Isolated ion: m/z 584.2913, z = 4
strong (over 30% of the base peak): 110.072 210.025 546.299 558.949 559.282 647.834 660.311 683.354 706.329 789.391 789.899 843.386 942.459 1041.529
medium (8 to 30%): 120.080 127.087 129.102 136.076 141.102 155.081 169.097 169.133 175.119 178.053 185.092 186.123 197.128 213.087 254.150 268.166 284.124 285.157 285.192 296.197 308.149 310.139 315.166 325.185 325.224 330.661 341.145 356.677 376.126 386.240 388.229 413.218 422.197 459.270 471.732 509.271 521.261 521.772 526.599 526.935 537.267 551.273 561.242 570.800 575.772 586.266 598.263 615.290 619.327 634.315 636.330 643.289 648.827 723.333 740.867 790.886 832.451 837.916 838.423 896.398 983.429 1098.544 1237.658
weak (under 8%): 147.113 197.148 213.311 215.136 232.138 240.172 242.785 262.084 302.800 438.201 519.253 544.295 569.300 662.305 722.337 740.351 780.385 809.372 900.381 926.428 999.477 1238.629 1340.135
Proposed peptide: VK(+57.02)TC(+57.02)NPPDAGPVVVHC(+57.02)SAGVGR
Confidence in the match: 70%
Precursor neutral mass: 2333.136 Da
Assigned peaks: 110.072 = immonium H, 127.087 = int GP-CO, 155.081 = int GP, 169.133 = int PV-CO, 175.119 = y1, 185.092 = int PD-CO, 197.128 = int PV, 213.087 = int PD, 232.138 = y2, 254.150 = int GPV, 262.084 = int TC(+57.02), 268.166 = b2-NH3, 284.124 = int PDA, 285.157 = int AGVG, 285.192 = b2, 296.197 = int PVV, 310.139 = int PPD, 315.166 = int SAGV, 325.185 = int AGPV, 330.661 = b5 2+, 341.145 = int PDAG, 376.126 = int TC(+57.02)N, 386.240 = b3, 388.229 = y4, 413.218 = y12 3+, 422.197 = y8 2+, 438.201 = int PPDAG, 459.270 = y5, 471.732 = y9 2+, 521.261 = y10 2+, 526.599 = y16 3+, 526.935 = y16 3+ isotope, 537.267 = int PDAGPV, 546.299 = y6, 558.949 = y17 3+, 559.282 = y17 3+ isotope, 561.242 = int K(+57.02)TC(+57.02)N, 570.800 = y11 2+, 619.327 = y12 2+, 643.289 = b5-NH3, 647.834 = y13 2+, 660.311 = b5, 683.354 = y14 2+, 706.329 = y7, 740.867 = y15 2+, 780.385 = y16-H2O 2+, 789.391 = y16 2+, 789.899 = y16 2+ isotope, 837.916 = y17 2+, 838.423 = y17 2+ isotope, 843.386 = y8, 942.459 = y9, 1041.529 = y10, 1237.658 = y12

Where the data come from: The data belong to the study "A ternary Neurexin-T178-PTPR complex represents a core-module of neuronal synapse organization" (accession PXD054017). Species in the dataset: Mus musculus and Rattus norvegicus. The proteins had been digested by trypsin.